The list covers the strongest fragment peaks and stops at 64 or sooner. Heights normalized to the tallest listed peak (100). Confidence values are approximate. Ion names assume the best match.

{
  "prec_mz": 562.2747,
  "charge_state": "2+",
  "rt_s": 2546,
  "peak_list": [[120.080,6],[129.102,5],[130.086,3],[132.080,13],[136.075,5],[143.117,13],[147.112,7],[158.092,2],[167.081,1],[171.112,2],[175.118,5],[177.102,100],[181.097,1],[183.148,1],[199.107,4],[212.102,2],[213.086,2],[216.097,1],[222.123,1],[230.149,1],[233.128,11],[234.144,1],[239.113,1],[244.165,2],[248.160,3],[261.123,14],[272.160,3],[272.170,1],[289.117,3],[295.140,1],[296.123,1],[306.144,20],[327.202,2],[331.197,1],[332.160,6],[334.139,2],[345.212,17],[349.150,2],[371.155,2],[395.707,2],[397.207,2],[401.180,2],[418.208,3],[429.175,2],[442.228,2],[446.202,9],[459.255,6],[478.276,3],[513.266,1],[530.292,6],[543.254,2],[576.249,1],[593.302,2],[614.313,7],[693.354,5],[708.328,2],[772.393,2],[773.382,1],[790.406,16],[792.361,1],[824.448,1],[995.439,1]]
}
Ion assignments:
y(1) +K 147.112
y(2) +T 248.160
y(3) +P 345.212
y(4) +N 459.255
y(5) +A 530.292
y(6) +Y 693.354
y(7) +P 790.406
y(7) 2+ 395.707
b(2) +[Carbamidomethyl]-FE 334.139
y(1)-H2O 129.102
y(1)-NH3 130.086
y(2)-H2O 230.149
y(3)-H2O 327.202
y(4)-NH3 442.228
y(5)-NH3 513.266
y(7)-H2O 772.393
y(7)-NH3 773.382
b(4)-H2O 576.249
a(1) 177.102
a(2) 306.144
internal PT-CO 171.112
internal PT-H2O 181.097
internal PT 199.107
internal NP 212.102
internal PY-CO 233.128
internal PY 261.123
internal PYA 332.160
internal YAN 349.150
internal PYAN 446.202
internal PYANP 543.254
imm(F) 120.080
imm(Y) 136.075
Best match: [Carbamidomethyl]-FEPYANPTK
Probability: 0.70
Precursor neutral mass: 1122.535 Da

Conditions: Taxon: Homo sapiens. Enzyme used for proteolysis: trypsin. Mass spectrometer Q Exactive HF, fragmentation HCD.